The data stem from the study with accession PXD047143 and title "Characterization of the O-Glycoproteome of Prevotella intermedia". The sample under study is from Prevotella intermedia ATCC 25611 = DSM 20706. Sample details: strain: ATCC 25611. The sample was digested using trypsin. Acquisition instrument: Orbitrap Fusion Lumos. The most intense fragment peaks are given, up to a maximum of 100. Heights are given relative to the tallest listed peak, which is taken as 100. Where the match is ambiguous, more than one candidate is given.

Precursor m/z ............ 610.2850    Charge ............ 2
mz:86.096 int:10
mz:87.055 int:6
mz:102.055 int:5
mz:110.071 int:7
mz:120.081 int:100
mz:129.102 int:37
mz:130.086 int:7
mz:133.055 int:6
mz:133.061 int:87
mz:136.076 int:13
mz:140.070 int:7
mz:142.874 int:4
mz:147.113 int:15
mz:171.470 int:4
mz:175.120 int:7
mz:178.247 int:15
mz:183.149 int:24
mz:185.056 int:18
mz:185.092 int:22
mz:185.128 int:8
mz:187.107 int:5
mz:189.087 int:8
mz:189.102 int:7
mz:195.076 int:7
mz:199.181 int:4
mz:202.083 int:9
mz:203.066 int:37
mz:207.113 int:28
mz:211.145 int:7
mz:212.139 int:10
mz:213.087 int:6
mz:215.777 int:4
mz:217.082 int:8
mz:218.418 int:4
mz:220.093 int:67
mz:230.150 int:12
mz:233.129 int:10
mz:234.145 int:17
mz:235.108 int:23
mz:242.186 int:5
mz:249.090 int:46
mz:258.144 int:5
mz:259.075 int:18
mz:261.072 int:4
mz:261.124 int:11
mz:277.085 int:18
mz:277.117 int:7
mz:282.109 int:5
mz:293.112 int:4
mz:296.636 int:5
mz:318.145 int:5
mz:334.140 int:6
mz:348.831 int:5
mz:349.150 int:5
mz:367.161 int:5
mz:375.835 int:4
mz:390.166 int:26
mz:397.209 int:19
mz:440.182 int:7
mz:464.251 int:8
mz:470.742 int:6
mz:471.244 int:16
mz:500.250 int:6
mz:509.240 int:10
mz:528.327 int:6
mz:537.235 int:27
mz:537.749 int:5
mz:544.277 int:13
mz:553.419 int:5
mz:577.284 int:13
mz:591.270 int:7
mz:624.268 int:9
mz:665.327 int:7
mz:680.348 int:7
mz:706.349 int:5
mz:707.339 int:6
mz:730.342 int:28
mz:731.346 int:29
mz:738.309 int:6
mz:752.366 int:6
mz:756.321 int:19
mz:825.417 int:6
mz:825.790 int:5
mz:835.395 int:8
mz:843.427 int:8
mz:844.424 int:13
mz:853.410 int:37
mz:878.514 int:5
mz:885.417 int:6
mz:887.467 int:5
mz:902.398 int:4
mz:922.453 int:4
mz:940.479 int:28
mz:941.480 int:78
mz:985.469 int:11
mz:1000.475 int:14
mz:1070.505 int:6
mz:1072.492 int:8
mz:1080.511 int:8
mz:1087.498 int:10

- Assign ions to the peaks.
    87.055 Imm-N
  102.055 Imm-E
  120.081 Imm-F
  133.061 y(1)
  136.076 Imm-Y
  202.083 y(2)-H2O
  203.066 y(2)-NH3
  207.113 a(2)
  220.093 y(2)
  235.108 b(2)
  318.145 b(3)-H2O
  349.150 y(3)-H2O
  367.161 y(3)
  390.166 PYE internal
  440.182 YEF internal
  464.251 b(4)
  537.235 PYEF internal
  544.277 b(5)-NH3
  624.268 PYEFS internal
  706.349 b(6)-H2O
  707.339 b(6)-NH3
  738.309 y(6)-H2O
  756.321 y(6)
  825.417 a(7)
  835.395 b(7)-H2O
  853.410 b(7)
  985.469 y(8)
  1000.475 b(8)
  1072.492 y(9)
  1087.498 b(9)

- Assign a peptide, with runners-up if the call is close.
  FSTKPYEFSN (prob. 0.99)

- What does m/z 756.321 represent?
  It is y(6) at m/z 756.321: the last 6 residues (PYEFSN), charge 1+.

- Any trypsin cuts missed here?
  The peptide contains none.

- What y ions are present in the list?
  y1, y2, y3, y6, y8 and y9.